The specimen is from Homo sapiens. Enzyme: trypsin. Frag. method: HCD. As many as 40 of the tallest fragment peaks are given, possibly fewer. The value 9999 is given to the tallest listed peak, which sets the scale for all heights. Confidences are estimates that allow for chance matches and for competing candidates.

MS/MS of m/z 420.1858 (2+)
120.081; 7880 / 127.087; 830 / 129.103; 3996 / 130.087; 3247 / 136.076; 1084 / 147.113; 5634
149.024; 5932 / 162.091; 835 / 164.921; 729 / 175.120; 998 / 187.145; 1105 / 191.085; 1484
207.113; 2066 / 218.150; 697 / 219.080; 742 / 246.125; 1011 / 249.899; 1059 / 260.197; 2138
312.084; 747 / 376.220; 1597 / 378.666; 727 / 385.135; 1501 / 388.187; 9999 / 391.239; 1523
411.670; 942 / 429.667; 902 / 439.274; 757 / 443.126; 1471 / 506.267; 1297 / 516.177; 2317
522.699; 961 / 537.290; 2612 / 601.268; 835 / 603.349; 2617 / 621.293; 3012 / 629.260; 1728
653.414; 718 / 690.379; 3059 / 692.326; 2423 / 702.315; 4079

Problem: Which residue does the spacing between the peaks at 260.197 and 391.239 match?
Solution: Peak-to-peak difference 131.042; matches methionine (M), residue mass 131.040.

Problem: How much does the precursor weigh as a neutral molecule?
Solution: 838.357 Da. Working: subtract the proton mass 1.00728 from the m/z, then multiply by 2.

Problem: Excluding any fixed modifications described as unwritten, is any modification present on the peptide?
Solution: Affirmative: oxidation on M1.

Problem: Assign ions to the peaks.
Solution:
- y1, 147.113
- y2, 260.197
- y3, 391.239
- y4, 506.267
- y5, 621.293
- y6, 692.326
- b2, 219.080
- y1-H2O, 129.103
- y1-NH3, 130.087
- b4-CH4SO, 385.135
- b5-CH4SO, 516.177
- b6-CH4SO, 629.260
- a2, 191.085
- precursor-CH4SO(2+), 388.187
- precursor-NH3(2+), 411.670

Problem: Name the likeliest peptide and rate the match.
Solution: M[Oxidation]ADDMLK 99%

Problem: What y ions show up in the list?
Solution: y1, y2, y3, y4, y5 and y6.

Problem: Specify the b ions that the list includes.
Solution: b2.

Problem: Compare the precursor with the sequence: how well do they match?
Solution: Compared with the calculated m/z (420.1855), the error amounts to +0.7 ppm.